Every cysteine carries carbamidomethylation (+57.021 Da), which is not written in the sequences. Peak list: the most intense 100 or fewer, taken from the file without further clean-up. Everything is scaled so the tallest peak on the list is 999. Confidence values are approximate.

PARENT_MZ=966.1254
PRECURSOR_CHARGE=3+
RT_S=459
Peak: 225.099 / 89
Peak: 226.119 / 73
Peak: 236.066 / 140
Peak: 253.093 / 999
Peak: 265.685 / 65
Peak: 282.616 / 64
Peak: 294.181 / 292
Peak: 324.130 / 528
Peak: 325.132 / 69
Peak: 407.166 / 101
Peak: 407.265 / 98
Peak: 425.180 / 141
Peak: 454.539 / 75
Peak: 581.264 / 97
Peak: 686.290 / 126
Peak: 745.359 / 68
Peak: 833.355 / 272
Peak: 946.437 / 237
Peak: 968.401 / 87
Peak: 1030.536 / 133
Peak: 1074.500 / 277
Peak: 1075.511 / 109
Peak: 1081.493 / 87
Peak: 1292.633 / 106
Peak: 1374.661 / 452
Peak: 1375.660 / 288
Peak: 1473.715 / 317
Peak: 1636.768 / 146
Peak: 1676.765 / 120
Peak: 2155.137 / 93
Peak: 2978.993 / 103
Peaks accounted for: y2 (294.181); y3 (407.265); y8 (1030.536); y11 (1374.661); y12 (1473.715); y13 (1636.768); b2 (253.093); b3 (324.130); b4 (425.180); b6 (686.290); b7 (833.355); b8 (946.437); b9 (1074.500); b4-H2O (407.166); a2 (225.099); b3 isotope (325.132); b9 isotope (1075.511); y11 isotope (1375.660)
Suggested sequence: DHATFNFLQWYVSEQHEEEVLFK - 0.99
Molecular formula: C135H186N32O40 | Precursor mass error: +1.4 ppm | Explained intensity: 80% | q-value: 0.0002 | Protein match: Bacterial non-heme ferritin (ftnA, P52093) | Protein positions: 113-135 | Organism: Helicobacter pylori | Neutral mass: 2895.354 Da | Residues the ladder does not order: D1-H2, F5-N6, S13-Q15, H16-V20, F22-K23

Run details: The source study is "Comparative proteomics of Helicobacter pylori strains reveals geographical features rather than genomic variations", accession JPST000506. Sample details: organism: Helicobacter pylori. Protease used: trypsin.